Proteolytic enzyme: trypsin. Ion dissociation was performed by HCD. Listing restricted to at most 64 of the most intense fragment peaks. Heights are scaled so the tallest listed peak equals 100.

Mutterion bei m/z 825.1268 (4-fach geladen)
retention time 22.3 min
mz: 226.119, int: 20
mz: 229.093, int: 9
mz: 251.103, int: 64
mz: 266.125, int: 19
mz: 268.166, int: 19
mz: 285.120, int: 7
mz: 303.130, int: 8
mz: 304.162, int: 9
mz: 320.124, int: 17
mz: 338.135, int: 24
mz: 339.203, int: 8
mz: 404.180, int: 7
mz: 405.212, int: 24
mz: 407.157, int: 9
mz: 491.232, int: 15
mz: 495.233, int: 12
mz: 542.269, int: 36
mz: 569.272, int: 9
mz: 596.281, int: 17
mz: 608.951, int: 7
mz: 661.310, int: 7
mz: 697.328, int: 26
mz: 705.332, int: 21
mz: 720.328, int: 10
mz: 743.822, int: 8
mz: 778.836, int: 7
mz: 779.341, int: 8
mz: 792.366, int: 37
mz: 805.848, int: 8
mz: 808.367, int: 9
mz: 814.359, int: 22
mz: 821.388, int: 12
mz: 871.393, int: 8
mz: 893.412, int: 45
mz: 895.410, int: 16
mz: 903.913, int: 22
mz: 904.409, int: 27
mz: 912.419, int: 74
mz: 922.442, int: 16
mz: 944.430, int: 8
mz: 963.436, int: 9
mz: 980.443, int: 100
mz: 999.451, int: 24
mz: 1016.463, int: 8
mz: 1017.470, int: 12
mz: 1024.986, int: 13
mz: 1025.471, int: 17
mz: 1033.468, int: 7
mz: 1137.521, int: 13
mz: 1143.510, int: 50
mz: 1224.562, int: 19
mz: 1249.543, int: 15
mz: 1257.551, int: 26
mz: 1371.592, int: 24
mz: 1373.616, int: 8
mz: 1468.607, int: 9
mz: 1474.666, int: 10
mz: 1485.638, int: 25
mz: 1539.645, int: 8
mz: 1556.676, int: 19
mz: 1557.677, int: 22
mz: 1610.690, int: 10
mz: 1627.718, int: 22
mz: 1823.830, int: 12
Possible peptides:
* SYSSQTTTQHQPQPVAANNNYSTSYHTER (99%)
PTMs: none
Bonds covered: 17 of 28
Observed mass: 3296.478 Da
Residues the ladder does not order: S1-Y2, S4-Q11, P12-Q13, P14-V15, E28-R29
Annotated peaks:
226.119,internal QP
229.093,internal NN
251.103,b2
266.125,internal QH
268.166,internal PVA
285.120,internal SSQ-H2O
303.130,internal SSQ
304.162,y2
320.124,b3-H2O
338.135,b3
339.203,internal PVAA
404.180,internal SSQT
405.212,y3
407.157,b4-H2O
495.233,internal TQHQ
542.269,y4
705.332,y5
778.836,y13^2+
779.341,y13^2+ 13C
792.366,y6
805.848,y14-NH3^2+
814.359,y14^2+
893.412,y7
903.913,y16-NH3^2+
904.409,y16-NH3^2+ 13C
912.419,y16^2+
980.443,y8
1016.463,y27^3+
1143.510,y9
1249.543,b11
1257.551,y10
1371.592,y11
1468.607,y12-NH3
1474.666,b13
1485.638,y12
1539.645,y13-NH3
1556.676,y13
1557.677,y13 13C
1610.690,y14-NH3
1627.718,y14
1823.830,y16